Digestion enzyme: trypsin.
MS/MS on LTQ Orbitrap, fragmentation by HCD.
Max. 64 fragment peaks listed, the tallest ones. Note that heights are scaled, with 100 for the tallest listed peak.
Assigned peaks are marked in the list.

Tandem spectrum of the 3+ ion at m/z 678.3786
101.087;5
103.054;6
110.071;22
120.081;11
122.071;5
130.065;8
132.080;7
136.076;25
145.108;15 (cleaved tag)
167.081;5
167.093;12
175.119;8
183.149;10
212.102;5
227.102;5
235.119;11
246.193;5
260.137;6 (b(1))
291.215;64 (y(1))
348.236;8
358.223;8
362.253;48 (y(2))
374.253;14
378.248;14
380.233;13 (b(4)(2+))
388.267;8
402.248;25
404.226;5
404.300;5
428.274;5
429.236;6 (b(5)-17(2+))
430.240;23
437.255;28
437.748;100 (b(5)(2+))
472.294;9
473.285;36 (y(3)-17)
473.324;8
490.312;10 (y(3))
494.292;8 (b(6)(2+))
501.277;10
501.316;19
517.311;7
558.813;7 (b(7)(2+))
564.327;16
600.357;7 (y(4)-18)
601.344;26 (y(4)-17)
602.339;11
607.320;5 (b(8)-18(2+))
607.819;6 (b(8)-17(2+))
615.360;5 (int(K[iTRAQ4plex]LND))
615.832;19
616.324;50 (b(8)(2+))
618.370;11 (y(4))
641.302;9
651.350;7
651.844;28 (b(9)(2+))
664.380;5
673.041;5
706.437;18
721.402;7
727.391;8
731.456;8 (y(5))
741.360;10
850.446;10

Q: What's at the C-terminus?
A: K, that is, lysine.

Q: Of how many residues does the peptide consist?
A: The peptide has 14 residues.

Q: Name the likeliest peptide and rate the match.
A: [iTRAQ4plex]-N[Deamidated]K[iTRAQ4plex]LNDLEDALQQAK[iTRAQ4plex]
Assignment confidence: 0.95

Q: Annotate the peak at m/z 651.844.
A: The identity of the m/z 651.844 peak is b(9)(2+): the first 9 residues (NKLNDLEDA), charge 2+.